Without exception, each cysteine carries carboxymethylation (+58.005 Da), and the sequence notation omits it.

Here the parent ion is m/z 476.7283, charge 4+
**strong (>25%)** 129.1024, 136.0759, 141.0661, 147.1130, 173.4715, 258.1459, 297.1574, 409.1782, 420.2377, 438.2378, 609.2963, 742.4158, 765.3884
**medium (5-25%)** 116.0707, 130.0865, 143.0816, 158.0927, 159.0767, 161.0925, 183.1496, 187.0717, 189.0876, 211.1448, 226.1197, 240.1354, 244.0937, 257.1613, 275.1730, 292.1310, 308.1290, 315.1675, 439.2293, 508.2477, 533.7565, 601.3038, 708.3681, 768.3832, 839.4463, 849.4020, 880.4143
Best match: STEKLEKEDENYYQK
Probability: 0.90
Elemental formula: C82H126N20O32 | Monoisotopic mass: 1902.8847 Da | Explained intensity: 33% | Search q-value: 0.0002 | Protein: Nostrin (NOSTRIN, Q8IVI9) | Protein positions: 176-190 | Species: Homo sapiens | Neutral mass: 1902.884 Da | Order taken from the database: S1-T2, E3-N11
Ion assignments:
mz,ion
147.1130,y1
275.1730,y2
438.2378,y3
601.3038,y4
189.0876,b2
129.1024,y1-H2O
130.0865,y1-NH3
257.1613,y2-H2O
258.1459,y2-NH3
849.4020,y13-H2O²⁺
161.0925,a2
136.0759,immonium Y
Likely co-fragmented peptide: ADGVTVTCK, charge 2, m/z 476.23; its peaks: b2 187.0717, b3 244.0937, y2 308.1290, y3 409.1782, y4 508.2477, y5 609.2963, y6 708.3681, y7 765.3884, y8 880.4143

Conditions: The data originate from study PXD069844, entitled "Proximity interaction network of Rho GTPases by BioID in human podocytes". Taxon: Homo sapiens. Experimental condition: material: immortalized podocytes, streptavidin pulldown; treatment: BioID bait Rac1; genotype: wild type. Peptides were generated by digestion with trypsin. Measurements were performed with Orbitrap Fusion as the instrument.